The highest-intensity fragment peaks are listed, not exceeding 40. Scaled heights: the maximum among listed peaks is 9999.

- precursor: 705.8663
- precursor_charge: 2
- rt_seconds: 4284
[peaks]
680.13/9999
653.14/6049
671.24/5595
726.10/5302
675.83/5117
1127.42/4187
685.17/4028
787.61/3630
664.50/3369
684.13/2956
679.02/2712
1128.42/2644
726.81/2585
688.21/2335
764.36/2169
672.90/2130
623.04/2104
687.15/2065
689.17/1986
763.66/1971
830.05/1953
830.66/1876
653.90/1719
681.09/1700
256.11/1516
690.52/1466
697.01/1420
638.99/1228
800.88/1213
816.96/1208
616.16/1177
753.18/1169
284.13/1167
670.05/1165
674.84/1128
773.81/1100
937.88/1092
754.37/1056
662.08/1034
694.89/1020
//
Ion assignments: 1127.42 is y(9) | 1128.42 is y(9) 13C | 256.11 is a(2) | 697.01 is precursor-H2O++ | 753.18 is y(6) | 284.13 is b(2)
Match: (+57.02)-IIFNLNDFETK, probability 30%
Precursor neutral mass: 1409.718 Da

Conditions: The protein sample was treated with trypsin for digestion. Fragmentation mode: CID. Expect fragment mass errors of up to 0.5 m/z.